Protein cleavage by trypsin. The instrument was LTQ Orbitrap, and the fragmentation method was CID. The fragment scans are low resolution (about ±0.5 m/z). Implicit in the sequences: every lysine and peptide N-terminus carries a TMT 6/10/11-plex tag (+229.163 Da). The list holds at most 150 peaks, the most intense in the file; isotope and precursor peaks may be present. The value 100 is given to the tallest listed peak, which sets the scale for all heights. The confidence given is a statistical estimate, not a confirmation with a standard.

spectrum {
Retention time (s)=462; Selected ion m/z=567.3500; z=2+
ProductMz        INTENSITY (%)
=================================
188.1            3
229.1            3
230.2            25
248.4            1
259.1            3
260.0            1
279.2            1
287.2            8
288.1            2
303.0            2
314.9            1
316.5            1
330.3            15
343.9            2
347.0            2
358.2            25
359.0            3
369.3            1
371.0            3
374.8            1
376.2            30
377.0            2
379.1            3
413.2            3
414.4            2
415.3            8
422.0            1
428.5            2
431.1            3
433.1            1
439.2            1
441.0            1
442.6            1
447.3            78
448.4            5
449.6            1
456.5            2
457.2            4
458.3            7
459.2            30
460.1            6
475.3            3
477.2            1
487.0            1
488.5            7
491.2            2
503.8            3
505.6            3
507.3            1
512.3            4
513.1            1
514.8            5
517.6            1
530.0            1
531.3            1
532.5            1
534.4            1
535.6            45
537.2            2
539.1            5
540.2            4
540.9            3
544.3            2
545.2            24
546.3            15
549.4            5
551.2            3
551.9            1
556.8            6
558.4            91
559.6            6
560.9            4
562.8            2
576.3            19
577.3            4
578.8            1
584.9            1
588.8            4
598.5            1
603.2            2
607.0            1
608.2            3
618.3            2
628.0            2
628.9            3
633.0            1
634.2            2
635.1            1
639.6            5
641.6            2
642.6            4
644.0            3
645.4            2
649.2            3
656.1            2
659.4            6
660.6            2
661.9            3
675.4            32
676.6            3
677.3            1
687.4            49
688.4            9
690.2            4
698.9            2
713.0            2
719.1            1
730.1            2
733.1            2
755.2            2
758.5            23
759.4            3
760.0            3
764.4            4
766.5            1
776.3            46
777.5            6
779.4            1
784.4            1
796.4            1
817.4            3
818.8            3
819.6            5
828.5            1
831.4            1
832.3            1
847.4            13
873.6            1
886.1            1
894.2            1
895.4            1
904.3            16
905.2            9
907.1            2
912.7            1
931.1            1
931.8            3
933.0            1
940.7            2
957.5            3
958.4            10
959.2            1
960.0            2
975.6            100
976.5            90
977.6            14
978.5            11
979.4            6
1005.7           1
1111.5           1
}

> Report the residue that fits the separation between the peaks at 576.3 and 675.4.
Here the gap is 99.1, a match for valine (V) with its residue mass of 99.1.

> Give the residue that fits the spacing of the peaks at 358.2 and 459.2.
Peak-to-peak difference 101.0; matches threonine (T), residue mass 101.0.

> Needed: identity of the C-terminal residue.
K, that is, lysine.

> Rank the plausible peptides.
GATVEAK (very strong)

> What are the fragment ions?
y2+ 447.3; b5+ 687.4; y5+ 776.3; y4+ 675.4; y1+ 376.2; b3+ 459.2; b2+ 358.2; b6+ or y5-H2O+ 758.5; y3+ 576.3; a2+ 330.3; y6+ 847.4; b5+ iso1 688.4; y6-H2O++ 415.3; b1+ 287.2; a5+ 659.4; b3+ iso1 460.1; y5+ iso1 777.5; y2+ iso1 448.4; y3+ iso1 577.3; b2+ iso1 359.0; y4+ iso1 676.6; a1+ 259.1

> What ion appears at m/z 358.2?
The peak at m/z 358.2 is assigned to b2+, which represents the first 2 residues (GA), charge 1+.